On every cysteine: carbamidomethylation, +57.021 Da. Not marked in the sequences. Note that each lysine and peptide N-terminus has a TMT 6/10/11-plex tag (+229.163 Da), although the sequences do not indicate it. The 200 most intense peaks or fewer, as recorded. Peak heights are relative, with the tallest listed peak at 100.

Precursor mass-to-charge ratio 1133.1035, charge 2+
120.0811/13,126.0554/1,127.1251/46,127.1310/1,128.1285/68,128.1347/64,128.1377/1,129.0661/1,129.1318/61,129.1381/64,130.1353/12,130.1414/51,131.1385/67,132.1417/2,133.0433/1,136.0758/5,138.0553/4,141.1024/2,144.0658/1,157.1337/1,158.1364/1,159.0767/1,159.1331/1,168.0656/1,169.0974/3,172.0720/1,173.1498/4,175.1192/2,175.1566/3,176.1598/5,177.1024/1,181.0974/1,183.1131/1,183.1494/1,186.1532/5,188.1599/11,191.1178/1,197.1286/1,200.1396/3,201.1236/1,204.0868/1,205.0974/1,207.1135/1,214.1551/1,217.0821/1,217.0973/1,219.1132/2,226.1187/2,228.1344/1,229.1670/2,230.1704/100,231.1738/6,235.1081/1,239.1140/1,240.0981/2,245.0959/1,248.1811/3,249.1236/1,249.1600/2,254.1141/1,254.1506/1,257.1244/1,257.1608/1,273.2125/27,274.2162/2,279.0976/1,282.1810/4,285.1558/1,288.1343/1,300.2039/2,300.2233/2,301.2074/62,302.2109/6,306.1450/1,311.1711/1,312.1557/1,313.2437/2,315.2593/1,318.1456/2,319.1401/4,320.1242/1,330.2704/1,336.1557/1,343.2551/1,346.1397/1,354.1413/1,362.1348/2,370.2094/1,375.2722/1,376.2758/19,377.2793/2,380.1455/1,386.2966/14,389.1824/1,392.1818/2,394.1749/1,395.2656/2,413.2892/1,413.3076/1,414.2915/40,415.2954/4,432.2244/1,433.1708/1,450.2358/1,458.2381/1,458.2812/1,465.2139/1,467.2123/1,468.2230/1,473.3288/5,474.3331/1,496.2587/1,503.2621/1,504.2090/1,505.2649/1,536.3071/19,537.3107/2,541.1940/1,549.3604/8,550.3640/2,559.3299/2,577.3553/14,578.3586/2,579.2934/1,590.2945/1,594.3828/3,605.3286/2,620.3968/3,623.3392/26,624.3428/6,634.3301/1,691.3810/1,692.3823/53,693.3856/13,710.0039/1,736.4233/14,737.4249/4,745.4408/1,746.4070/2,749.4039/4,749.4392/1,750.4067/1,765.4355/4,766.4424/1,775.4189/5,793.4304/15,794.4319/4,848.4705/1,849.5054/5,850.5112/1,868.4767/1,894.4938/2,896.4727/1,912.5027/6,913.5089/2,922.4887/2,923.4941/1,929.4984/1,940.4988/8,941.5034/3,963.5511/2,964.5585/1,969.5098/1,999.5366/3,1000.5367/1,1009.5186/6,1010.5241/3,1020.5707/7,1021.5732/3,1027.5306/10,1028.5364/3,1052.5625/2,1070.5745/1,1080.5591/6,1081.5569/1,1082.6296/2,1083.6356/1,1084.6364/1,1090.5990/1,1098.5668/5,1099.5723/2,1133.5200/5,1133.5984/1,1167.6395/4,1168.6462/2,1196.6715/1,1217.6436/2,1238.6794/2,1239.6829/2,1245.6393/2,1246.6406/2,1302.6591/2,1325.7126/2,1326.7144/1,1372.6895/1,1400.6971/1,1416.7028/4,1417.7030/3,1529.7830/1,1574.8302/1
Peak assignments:
- 376.28: y1 +K
- 536.31: y2 +C
- 623.34: y3 +S
- 736.42: y4 +L
- 849.51: y5 +I
- 963.55: y6 +N
- 1020.57: y7 +G
- 1167.64: y8 +F
- 1238.68: y9 +A
- 1325.71: y10 +S
- 301.21: b1 +A
- 414.29: b2 +L
- 577.36: b3 +Y
- 692.38: b4 +D
- 793.43: b5 +T
- 940.50: b6 +F
- 1027.53: b7 +S
- 1098.57: b8 +A
- 1245.64: b9 +F
- 1302.66: b10 +G
- 1416.70: b11 +N
- 1529.78: b12 +I
- 605.33: y3-18
- 775.42: b5-18
- 922.49: b6-18
- 1009.52: b7-18
- 1080.56: b8-18
- 273.21: a1
- 386.30: a2
- 549.36: a3
- 765.44: a5
- 912.50: a6
- 999.54: a7
- 1070.57: a8
- 1217.64: a9
- 159.08: int(SA)
- 172.07: int(GN)
- 177.10: int(FG-28)
- 183.11: int(LS-18)
- 191.12: int(AF-28)
- 200.14: int(NI-28)
- 201.12: int(LS)
- 205.10: int(FG)
- 207.11: int(FS-28)
- 217.08: int(DT)
- 217.10: int(FS-18)
- 219.11: int(AF)
- 228.13: int(NI)
- 235.11: int(FS)
- 249.12: int(TF)
- 279.10: int(YD)
- 285.16: int(GNI)
- 288.13: int(FSA-18)
- 306.15: int(FSA)
- 318.15: int(TFS-18)
- 319.14: int(FGN)
- 336.16: int(TFS)
- 362.13: int(YDT-18)
- 380.15: int(YDT)
- 392.18: int(LYD)
- 432.22: int(FGNI)
- 120.08: F immonium
- 133.04: C(cam) immonium
- 136.08: Y immonium
- 230.17: cleaved tag
- 127.13: reporter ion
- 127.13: reporter ion
- 128.13: reporter ion
- 128.13: reporter ion
- 128.14: reporter ion
- 129.13: reporter ion
- 129.14: reporter ion
- 130.14: reporter ion
- 130.14: reporter ion
- 131.14: reporter ion
- 132.14: reporter ion M+1
- 231.17: cleaved tag M+1
- 274.22: a1 M+1
- 302.21: b1 M+1
- 377.28: y1 M+1
- 415.30: b2 M+1
- 537.31: y2 M+1
- 550.36: a3 M+1
- 578.36: b3 M+1
- 624.34: y3 M+1
- 693.39: b4 M+1
- 737.42: y4 M+1
- 766.44: a5 M+1
- 794.43: b5 M+1
- 850.51: y5 M+1
- 913.51: a6 M+1
- 923.49: b6-18 M+1
- 941.50: b6 M+1
- 964.56: y6 M+1
- 1000.54: a7 M+1
- 1010.52: b7-18 M+1
- 1021.57: y7 M+1
- 1028.54: b7 M+1
- 1081.56: b8-18 M+1
- 1099.57: b8 M+1
- 1168.65: y8 M+1
- 1239.68: y9 M+1
- 1246.64: b9 M+1
- 1326.71: y10 M+1
- 1417.70: b11 M+1
Sequences that fit:
* ALYDTFSAFGNILSCK [very high, 99%]
Modified residues: only the fixed ones
Mass error: +0.3 ppm
Share of listed intensity explained: 88%
Order not fixed by the main ion series: none

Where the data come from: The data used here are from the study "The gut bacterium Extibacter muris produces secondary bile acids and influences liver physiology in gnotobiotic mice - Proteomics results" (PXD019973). The sample comes from Mus musculus. Conditions of this sample: material: liver. Proteins were cut into peptides with trypsin. For these measurements the instrument was Q Exactive HF.